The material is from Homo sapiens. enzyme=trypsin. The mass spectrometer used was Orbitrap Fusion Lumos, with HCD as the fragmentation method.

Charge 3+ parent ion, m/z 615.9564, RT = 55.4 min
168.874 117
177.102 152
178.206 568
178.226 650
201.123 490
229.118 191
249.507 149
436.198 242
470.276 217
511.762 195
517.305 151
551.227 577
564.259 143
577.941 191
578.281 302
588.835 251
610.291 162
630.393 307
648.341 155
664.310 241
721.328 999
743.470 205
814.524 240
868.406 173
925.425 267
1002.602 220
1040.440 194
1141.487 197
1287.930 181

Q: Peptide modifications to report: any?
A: Yes, as follows: a diglycine remnant of ubiquitin on K5 and carbamidomethylation on C14.

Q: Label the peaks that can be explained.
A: 436.198 is y(3) | 551.227 is y(4) | 664.310 is y(5) | 721.328 is y(6) | 868.406 is y(7) | 925.425 is y(8) | 1040.440 is y(9) | 1141.487 is y(10) | 610.291 is prec-17^3

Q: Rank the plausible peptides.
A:
1) HPDLK(+114.04)TDGFGIDTC(+57.02)R 99%

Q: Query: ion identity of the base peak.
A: The ion y(6) gives the peak at m/z 721.328; it corresponds to the last 6 residues (GIDTCR), charge 1+.

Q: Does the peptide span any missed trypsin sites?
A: Missed sites: 0.